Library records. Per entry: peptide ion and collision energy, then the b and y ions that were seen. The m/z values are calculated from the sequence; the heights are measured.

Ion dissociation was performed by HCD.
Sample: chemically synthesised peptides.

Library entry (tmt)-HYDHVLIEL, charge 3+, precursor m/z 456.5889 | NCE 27
132.102;28.0 = y1
261.145;2.0 = y2
367.229;1.0 = b1
391.693;61.0 = b4(2+)
441.227;96.0 = b5(2+)
497.769;100.0 = b6(2+)
554.311;22.0 = b7(2+)
618.832;18.0 = b8(2+)
645.319;3.0 = b3
782.378;6.0 = b4
881.447;2.0 = b5

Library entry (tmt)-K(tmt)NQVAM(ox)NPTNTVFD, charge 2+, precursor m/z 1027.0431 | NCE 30
281.113;14.0 = y2
380.182;2.0 = y3
587.428;11.0 = b1
595.272;1.0 = y5
630.860;67.0 = b7(2+)
679.387;8.0 = b8(2+)
701.471;7.0 = b2
729.911;37.0 = b9(2+)
786.932;83.0 = b10(2+)
793.373;16.0 = y7
837.456;100.0 = b11(2+)
886.990;50.0 = b12(2+)
907.416;2.0 = y8
928.598;27.0 = b4
960.524;21.0 = b13(2+)
999.635;23.0 = b5
1146.671;13.0 = b6
1260.714;30.0 = b7
1458.814;3.0 = b9
1572.857;3.0 = b10

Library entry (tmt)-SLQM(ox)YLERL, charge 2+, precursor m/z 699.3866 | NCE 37
132.102;4.1 = y1
288.203;85.2 = y2
317.202;74.3 = b1
417.246;13.5 = y3
430.286;58.1 = b2
558.345;100.0 = b3
633.839;18.9 = b8(2+)
693.393;31.1 = y5
705.380;41.9 = b4
840.428;8.1 = y6
868.444;31.1 = b5
968.487;5.4 = y7
981.528;8.1 = b6
1081.571;4.1 = y8
1110.570;8.1 = b7